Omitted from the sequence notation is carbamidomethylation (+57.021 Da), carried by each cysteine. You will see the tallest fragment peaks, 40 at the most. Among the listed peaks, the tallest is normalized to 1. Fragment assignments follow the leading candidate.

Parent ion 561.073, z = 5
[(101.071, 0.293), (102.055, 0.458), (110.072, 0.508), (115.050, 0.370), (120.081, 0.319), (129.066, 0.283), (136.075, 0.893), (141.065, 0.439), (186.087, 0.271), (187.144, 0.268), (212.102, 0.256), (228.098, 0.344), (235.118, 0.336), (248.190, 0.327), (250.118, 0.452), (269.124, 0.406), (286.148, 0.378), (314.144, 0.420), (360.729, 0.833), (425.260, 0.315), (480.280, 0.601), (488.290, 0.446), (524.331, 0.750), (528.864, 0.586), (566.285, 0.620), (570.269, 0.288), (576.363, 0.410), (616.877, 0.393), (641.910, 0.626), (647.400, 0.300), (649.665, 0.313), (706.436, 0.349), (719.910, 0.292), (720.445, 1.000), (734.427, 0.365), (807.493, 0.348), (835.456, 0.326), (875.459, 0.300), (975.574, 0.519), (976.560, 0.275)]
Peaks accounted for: 720.445: y6, 136.075: imm(Y), 360.729: y6^2, 524.331: y4, 480.280: y13^3, 975.574: y9, 110.072: imm(H), 102.055: imm(E), 488.290: y9^2, 314.144: b5, 286.148: a5, 115.050: b2, 807.493: y7, 235.118: internal PH, 425.260: y3, 101.071: internal GA-CO, 719.910: y13^2, 129.066: internal GA, 186.087: b3
Rank 1: GGAGAAGGGGGGENYDDPHKTPASPVVHIR, fairly confident
Modifications: none | Molecular formula: C118H181N39O41 | Intensity explained: 54% | Bond coverage: 9 of 29 | Organism: Homo sapiens | Stretches of unproven order: G4-A5, A6-D17, P18-T21, P22-A23, P25-V26, H28-R30

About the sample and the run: The sample was prepared from Homo sapiens. Precursors were fragmented using HCD.